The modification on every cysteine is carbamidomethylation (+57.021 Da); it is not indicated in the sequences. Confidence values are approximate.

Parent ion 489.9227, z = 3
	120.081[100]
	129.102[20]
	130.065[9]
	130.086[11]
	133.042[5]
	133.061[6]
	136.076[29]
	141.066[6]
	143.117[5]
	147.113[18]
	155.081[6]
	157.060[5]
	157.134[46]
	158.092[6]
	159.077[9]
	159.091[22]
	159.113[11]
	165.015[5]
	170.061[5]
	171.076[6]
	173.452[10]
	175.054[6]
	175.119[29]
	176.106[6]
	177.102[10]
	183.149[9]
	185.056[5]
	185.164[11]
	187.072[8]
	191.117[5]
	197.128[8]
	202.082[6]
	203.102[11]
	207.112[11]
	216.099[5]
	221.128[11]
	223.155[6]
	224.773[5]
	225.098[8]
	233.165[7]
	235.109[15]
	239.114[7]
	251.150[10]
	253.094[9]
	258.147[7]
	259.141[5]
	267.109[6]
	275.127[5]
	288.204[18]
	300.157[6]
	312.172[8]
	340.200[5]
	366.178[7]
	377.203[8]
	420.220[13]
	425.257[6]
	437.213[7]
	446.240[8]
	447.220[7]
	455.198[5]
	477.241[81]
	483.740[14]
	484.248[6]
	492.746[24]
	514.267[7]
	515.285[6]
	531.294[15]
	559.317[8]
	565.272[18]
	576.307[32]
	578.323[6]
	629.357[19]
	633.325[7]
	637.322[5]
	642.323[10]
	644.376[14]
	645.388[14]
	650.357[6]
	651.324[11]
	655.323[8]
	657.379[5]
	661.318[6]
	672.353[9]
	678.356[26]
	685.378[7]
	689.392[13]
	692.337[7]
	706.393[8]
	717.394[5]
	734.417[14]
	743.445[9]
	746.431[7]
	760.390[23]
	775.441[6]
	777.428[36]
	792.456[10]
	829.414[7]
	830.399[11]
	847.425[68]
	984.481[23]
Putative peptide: ALDAIHSMGFIHR
P(correct): 99%
Could also be: -
PTMs: none | Chemical formula: C65H102N20O17S | Mass error: +0.7 ppm | Bond coverage: 9 of 12 | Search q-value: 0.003 | From protein: Rho-associated protein kinase 1 (ROCK1, Q13464) | Location: 185-197 | Taxon: Homo sapiens | Specificity: one end was not made by the enzyme | Residues the ladder does not order: A1-L2, A4-I5, G9-F10
Annotation:
Imm-F	120.08
a2	157.13
y1-17	158.09
y1	175.12
b3	300.16
y2	312.17
y3	425.26
int. DAIH	437.21
y8-18^2	483.74
precursor-17^3	484.25
y8^2	492.75
y5	629.36
y11-18^2	633.33
y11^2	642.32
y6	760.39
y7-18	829.41
y7-17	830.40
y7	847.43
y8	984.48

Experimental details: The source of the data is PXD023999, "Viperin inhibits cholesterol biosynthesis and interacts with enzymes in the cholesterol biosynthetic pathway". Sample: Homo sapiens. Experimental condition: strain: HEK293T; material: cells; genotype: 3x-FLAG-viperin overexpression; treatment: anti-FLAG pull-down; extract: anti-FLAG immunoprecipitation. Enzymatic digestion was performed using trypsin. For these measurements the instrument was Orbitrap Fusion and fragmentation was done by HCD.